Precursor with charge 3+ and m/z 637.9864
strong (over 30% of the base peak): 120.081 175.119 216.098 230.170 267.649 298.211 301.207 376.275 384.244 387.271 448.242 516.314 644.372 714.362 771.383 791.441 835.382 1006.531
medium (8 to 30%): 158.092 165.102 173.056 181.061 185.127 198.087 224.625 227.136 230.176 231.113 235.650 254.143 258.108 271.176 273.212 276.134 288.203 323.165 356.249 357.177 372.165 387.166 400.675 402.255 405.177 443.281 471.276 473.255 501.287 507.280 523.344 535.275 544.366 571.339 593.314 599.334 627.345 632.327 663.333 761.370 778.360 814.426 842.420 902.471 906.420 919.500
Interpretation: (+229.16)-AM(+15.99)SQDGASQFQEVIR
Reliability: 99%
Modified residues: a TMT 6/10/11-plex tag on the N-terminus and oxidation on M2 | Molecular formula: C77[13C]4H131N22[15N]O28S | Precursor mass error: +0.8 ppm | Share of listed intensity explained: 74% | Bonds covered: 14 of 14 | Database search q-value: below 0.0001 | Protein match: UTP--glucose-1-phosphate uridylyltransferase (UGP2, Q16851) | Position in protein: 11-25 | Organism: Homo sapiens | Observed mass: 1910.937 Da
Assignments: y6 (791.441), cleaved tag (230.170), y1 (175.119), b2 (448.242), b1 (301.207), immonium F (120.081), y5 (644.372), b5-CH4SO (714.362), y8 (1006.531), b6 (835.382), y4 (516.314), int(SQ) (216.098), b6-CH4SO (771.383), y3 (387.271), b2-CH4SO (384.244), int(QF) (276.134), y2 (288.203), b3 (535.275), y7-NH3 (902.471), y7 (919.500), y5-NH3 (627.345), b5 (778.360), a1 (273.212), int(SQ-H2O) (198.087), y2-NH3 (271.176), y1-NH3 (158.092), int(FQE) (405.177), b7-CH4SO (842.420), int(QE) (258.108), b3-CH4SO (471.276), b4 (663.333), b7 (906.420), int(QEV) (357.177), int(DG) (173.056), int(FQE-H2O) (387.166), b4-CH4SO (599.334), a3 (507.280)

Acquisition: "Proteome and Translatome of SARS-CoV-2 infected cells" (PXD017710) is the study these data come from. Material from Homo sapiens was analysed. Conditions of this sample: run type: fraction series; material: cells; fraction: 3. Digestion was done with trypsin. Fragmentation by HCD; spectra measured on Q Exactive HF.